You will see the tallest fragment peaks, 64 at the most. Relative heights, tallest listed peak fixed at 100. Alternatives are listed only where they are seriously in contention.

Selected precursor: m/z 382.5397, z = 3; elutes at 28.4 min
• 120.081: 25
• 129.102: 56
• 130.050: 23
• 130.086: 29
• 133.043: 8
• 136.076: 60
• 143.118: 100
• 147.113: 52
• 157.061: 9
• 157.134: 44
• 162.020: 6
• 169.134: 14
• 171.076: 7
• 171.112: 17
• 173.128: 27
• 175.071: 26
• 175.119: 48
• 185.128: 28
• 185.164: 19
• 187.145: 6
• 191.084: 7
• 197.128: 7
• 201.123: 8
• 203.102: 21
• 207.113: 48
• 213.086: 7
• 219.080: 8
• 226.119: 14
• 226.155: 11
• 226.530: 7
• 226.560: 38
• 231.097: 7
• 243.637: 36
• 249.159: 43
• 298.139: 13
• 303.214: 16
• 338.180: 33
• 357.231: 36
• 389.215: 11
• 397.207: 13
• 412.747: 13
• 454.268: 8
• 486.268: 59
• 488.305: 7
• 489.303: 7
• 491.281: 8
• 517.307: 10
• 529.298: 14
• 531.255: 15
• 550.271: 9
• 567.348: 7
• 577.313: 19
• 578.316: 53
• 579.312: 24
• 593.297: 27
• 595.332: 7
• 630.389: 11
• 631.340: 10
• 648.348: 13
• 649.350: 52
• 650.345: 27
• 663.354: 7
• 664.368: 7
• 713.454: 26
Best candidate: DSTEPKDLIK [70%]
Precursor neutral mass: 1144.597 Da
Peak labels: y1-H2O = 129.102, y1-NH3 = 130.086, y1 = 147.113, a2 = 175.071, y3^2 = 187.145, y6^2 = 357.231, y7-H2O^2 = 412.747, y4 = 488.305, y6 = 713.454

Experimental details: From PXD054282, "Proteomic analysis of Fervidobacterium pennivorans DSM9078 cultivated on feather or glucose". The sample derives from Fervidobacterium pennivorans DSM 9078. The sample: strain: DSM 9078; genome: CP003260. Proteins were subjected to digestion with trypsin. Mass spectrometer: Orbitrap Exploris 480.